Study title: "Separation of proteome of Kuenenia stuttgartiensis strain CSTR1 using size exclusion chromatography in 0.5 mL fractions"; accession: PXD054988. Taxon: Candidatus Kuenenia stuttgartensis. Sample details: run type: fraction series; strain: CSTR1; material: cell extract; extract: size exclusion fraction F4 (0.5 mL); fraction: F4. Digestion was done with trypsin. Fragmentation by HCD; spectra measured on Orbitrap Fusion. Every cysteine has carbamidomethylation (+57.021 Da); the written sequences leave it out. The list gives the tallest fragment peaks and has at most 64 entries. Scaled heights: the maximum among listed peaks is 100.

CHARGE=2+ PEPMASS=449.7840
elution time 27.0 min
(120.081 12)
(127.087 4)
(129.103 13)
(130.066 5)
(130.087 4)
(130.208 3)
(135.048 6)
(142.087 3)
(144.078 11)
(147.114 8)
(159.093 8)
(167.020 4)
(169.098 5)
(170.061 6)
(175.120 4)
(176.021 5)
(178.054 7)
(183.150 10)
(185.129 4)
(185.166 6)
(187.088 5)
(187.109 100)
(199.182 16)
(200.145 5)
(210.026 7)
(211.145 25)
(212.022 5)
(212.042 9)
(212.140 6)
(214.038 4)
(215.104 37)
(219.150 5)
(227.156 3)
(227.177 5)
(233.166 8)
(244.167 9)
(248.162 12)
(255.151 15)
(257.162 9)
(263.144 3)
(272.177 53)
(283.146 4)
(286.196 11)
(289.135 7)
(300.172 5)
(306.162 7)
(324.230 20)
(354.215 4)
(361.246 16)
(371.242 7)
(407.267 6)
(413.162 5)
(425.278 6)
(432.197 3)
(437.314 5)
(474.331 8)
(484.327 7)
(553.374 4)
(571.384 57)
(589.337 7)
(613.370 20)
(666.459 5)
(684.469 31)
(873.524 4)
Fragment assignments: 129.103 -> y1-H2O | 130.087 -> y1-NH3 | 147.114 -> y1 | 183.150 -> internal LP-CO | 187.109 -> a2 | 199.182 -> internal LL-CO | 211.145 -> internal LP | 215.104 -> b2 | 227.177 -> internal LL | 248.162 -> y2 | 286.196 -> y5++ | 324.230 -> internal LPL | 361.246 -> y3 | 425.278 -> internal PLLT | 437.314 -> internal LPLL | 474.331 -> y4 | 553.374 -> y5-H2O | 571.384 -> y5 | 666.459 -> y6-H2O | 684.469 -> y6
Shortlist:
#1 DVLPLLTK - 0.99
Modified residues: none; Formula: C42H75N9O12; Theoretical neutral mass: 897.5535 Da; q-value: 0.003; Source protein: Putative (Diheme) protein (KsCSTR_35950, Q1Q6M1); Species: Kuenenia stuttgartiensis; Precursor neutral mass: 897.553 Da; Stretches of unproven order: D1-V2